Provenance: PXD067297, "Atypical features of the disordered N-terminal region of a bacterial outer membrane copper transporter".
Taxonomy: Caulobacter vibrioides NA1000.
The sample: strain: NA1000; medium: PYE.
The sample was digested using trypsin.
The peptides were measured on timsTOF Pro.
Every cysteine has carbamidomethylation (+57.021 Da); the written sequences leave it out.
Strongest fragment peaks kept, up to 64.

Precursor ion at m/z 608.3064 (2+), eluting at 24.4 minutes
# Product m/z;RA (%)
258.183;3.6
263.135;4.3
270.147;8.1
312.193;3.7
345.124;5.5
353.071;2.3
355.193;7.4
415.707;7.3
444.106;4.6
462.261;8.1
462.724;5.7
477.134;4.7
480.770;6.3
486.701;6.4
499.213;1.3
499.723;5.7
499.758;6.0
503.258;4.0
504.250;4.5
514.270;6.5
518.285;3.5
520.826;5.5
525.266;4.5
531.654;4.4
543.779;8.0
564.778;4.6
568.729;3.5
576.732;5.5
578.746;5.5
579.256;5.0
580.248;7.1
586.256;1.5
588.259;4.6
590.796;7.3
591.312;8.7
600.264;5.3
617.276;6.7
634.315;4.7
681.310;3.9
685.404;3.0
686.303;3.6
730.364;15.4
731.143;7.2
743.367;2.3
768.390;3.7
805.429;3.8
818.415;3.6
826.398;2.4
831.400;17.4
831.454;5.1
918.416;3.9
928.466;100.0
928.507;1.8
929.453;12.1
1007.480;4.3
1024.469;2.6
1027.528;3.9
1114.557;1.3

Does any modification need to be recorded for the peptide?
No modifications to list.

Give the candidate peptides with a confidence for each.
1. TSVPTLDEPEK | 99%

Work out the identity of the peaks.
ion	m/z
b(3)-H2O	270.147
internal-PTL	312.193
y(3)-H2O	355.193
y(9)(2+)	514.270
y(5)	617.276
y(6)	730.364
y(7)	831.400
y(8)	928.466
y(9)	1027.528
y(10)	1114.557

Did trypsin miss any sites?
Zero missed sites.

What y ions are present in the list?
y5, y6, y7, y8, y9 and y10.

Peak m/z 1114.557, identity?
The peak at m/z 1114.557 is the ion y(10), which here means the last 10 residues (SVPTLDEPEK), charge 1+.